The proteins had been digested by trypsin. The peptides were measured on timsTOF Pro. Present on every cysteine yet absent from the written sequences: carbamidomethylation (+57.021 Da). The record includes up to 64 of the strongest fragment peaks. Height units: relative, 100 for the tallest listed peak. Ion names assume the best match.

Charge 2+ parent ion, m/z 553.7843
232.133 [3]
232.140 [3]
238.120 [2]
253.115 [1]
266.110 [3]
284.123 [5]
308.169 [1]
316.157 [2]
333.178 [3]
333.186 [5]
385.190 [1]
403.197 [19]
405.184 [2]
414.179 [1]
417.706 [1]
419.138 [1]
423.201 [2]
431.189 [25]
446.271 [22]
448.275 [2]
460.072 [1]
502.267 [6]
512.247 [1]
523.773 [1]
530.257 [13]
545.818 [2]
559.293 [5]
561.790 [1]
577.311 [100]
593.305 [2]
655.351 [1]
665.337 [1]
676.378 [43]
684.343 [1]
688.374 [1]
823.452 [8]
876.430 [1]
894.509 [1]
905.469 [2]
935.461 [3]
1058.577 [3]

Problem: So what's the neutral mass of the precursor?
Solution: Take the m/z, subtract 1.00728, multiply what remains by 2, and you get 1105.554 Da.

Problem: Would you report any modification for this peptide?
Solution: Yes, modified as follows: cyclisation to pyroglutamate on the N-terminus.

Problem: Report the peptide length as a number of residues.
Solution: 10 residues in total.

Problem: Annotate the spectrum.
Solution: {"232.14": "y2", "333.19": "y3", "446.27": "y4", "577.31": "y5", "676.38": "y6", "823.45": "y7", "284.12": "b3", "431.19": "b4", "530.26": "b5", "316.16": "y3-NH3", "266.11": "b3-H2O", "512.25": "b5-H2O", "403.20": "a4", "502.27": "a5"}

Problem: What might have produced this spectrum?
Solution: (-17.03)-QTAFVMLTGR
Assignment confidence: 99%

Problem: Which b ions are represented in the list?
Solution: b3, b4 and b5.

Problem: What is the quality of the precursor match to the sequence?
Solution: -4.5 ppm, based on a calculated m/z of 553.7868.

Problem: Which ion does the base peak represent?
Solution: The peak at m/z 577.311 is y5: the last 5 residues (MLTGR), charge 1+.